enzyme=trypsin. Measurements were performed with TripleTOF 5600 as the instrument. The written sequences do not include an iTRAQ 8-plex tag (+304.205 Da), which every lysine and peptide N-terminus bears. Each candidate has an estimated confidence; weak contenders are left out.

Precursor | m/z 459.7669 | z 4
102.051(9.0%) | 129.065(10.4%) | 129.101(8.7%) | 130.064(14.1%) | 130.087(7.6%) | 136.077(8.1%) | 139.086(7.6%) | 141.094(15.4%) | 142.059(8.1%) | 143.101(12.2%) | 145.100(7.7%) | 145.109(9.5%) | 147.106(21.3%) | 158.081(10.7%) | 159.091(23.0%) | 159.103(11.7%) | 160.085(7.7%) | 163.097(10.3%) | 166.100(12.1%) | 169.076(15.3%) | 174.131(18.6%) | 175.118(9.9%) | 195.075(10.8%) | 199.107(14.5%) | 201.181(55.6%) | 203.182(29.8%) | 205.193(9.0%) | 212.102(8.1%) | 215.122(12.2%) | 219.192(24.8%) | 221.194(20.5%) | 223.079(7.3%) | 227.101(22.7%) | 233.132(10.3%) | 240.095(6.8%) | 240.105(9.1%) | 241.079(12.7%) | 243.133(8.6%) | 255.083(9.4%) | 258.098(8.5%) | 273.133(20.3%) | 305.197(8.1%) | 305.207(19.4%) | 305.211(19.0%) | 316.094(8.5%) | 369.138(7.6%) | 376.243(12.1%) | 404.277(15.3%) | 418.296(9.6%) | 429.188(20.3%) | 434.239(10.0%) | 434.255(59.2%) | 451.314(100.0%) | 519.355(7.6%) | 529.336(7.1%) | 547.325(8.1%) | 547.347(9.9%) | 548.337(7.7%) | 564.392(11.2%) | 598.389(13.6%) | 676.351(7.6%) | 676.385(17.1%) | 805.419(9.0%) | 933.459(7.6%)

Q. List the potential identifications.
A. ELEEQIPELK
Probability: 99%

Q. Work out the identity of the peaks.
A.
- tag ion, 305.211
- b1, 434.255
- y1, 451.314
- b2-18, 529.336
- b2, 547.347
- y2, 564.392
- b3, 676.385
- b4, 805.419

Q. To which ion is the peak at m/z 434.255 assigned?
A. m/z 434.255 = b1; the first residue (E), charge 1+.

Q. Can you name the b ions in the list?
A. b1, b2, b3 and b4.

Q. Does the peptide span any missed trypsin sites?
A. None present.